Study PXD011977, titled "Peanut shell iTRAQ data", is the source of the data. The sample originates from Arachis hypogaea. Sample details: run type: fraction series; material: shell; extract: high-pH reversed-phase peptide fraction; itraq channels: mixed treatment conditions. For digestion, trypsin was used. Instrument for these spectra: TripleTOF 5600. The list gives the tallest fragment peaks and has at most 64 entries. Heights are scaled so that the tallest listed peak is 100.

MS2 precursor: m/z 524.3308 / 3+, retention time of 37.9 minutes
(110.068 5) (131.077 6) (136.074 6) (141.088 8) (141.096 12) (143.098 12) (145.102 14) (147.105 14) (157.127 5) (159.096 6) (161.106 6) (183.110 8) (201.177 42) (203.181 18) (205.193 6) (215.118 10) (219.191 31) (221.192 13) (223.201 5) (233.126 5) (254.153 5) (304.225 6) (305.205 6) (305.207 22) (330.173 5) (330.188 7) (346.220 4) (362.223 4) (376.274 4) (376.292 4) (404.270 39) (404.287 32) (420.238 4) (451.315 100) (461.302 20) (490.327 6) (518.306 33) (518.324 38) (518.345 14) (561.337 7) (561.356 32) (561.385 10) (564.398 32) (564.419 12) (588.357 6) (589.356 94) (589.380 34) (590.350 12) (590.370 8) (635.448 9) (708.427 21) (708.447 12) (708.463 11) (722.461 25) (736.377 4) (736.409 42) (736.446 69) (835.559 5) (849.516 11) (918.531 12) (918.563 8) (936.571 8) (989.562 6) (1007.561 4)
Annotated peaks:
451.315 → y1
564.398 → y2
635.448 → y3
722.461 → y4
835.559 → y5
404.287 → b1
461.302 → b2
518.324 → b3
589.356 → b4
849.516 → b6
918.531 → b7-H2O
989.562 → b8-H2O
376.292 → a1
490.327 → a3
Likeliest peptide: (itraq8)-VGGAFLSALK(itraq8)
Certainty: very high
Mods: an iTRAQ 8-plex tag on the N-terminus and an iTRAQ 8-plex tag on K10
Formula: C59[13C]14H123N17[15N]2O18
Precursor error: +0.1 ppm
Matched intensity: 37%
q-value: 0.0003
Source protein: Acetyltransferase component of pyruvate dehydrogenase complex (Ahy_B09g098673, A0A444XRV9)
Position in protein: 615-624
Residues whose order the peaks leave open: none